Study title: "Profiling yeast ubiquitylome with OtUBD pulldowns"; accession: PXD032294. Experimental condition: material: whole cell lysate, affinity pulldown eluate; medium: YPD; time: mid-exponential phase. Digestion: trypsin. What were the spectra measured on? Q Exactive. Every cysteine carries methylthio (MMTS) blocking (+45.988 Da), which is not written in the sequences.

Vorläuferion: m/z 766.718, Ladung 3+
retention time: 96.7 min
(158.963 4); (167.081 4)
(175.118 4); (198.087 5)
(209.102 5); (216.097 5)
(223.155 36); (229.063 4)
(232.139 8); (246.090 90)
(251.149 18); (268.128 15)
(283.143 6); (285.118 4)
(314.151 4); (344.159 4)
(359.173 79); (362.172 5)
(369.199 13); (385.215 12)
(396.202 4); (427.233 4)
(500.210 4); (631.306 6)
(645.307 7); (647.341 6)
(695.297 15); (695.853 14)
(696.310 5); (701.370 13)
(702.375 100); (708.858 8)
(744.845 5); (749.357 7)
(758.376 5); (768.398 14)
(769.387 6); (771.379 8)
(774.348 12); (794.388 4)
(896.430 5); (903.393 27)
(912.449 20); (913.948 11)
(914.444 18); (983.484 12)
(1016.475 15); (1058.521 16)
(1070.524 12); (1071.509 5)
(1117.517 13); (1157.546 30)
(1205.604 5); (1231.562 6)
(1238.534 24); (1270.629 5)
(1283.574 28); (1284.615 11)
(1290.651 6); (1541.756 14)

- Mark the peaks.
  y3	385.215
y7	768.398
y9	912.449
y10	983.484
y11	1070.524
y12	1157.546
y13	1270.629
y16	1541.756
y16(2+)	771.379
y19(2+)	913.948
b2	246.090
b3	359.173
b2-NH3	229.063
internal SAG-H2O	198.087
internal SAG	216.097
y19(2+) 13C	914.444

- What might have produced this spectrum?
  MNLLPSTPSSISSAGSPNTAHTK 99%

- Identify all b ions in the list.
  b2 and b3.

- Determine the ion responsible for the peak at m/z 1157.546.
  The peak at m/z 1157.546 comes from y12, that is, the last 12 residues (SSAGSPNTAHTK), charge 1+.

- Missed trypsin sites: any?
  No.